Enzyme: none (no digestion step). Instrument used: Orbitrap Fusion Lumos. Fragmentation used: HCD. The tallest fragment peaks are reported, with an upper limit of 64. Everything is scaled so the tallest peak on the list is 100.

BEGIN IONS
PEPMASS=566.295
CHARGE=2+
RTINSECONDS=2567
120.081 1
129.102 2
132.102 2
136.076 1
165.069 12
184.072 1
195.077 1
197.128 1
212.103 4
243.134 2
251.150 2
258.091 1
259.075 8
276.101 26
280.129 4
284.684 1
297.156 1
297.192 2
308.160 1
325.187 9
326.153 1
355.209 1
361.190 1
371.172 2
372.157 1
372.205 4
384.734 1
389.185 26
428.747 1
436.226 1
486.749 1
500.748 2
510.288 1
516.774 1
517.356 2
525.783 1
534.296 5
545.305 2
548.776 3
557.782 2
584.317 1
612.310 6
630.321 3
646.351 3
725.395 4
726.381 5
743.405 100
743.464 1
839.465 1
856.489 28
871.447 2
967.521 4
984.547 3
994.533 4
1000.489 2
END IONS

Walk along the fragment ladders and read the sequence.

Given a precursor m/z of 566.295 and a charge of 2+, the neutral mass equals 1130.575 Da.

With water plus a proton (19.018) as the starting point, the y ladder from the C-terminus reads:
y1 132.102: +113.084 = L/I
y 545.305: +413.203 = an unassigned stretch
y 646.351: +101.046 = T
y 743.405: +97.054 = P
y 856.489: +113.084 = L/I
y 984.547: +128.058 = Q
Delta mass, final y ion to intact peptide (MH+): 147.04 = M(+15.99)

From a start of one proton (1.007), the b ions read from the N-terminal end:
b2 276.101: +275.094 = possibly M(+15.99) + Q
b3 389.185: +113.084 = L/I
b 871.447: +482.262 = an unassigned stretch
b 1000.489: +129.042 = E
From the final b ion to the full peptide (MH+, water subtracted): 113.08 = L/I

Given the precursor mass, the b ion at 871.447 and the y ion at 545.305 break bonds that are 284.16 apart: possibly Q + R

Combined: M(+15.99)QLPT[gap 284.16]EL. These steps give only the mass of each gap. Read L as L or I.

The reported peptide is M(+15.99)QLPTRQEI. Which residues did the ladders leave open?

284.16 = RQ (calculated 284.160)
Calculated mass 1130.575 Da; observed 1130.575 Da.

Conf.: 99%
Fragment assignments:
y1 132.10
y4 545.31
y5 646.35
y6 743.41
y6²⁺ 372.21
y7 856.49
y7²⁺ 428.75
y8 984.55
b2 276.10
b3 389.19
b7 871.45
b7²⁺ 436.23
b8 1000.49
b8²⁺ 500.75
y2-H2O 243.13
y6-H2O 725.40
y6-NH3 726.38
y7-NH3 839.47
y8-NH3 967.52
b2-CH4SO 212.10
b2-H2O 258.09
b2-NH3 259.08
b3-CH4SO 325.19
b3-H2O 371.17
b3-NH3 372.16
a3 361.19
precursor-CH4SO²⁺ 534.30
precursor-NH3²⁺ 557.78
int(PTR) 355.21
int(PTRQE) 612.31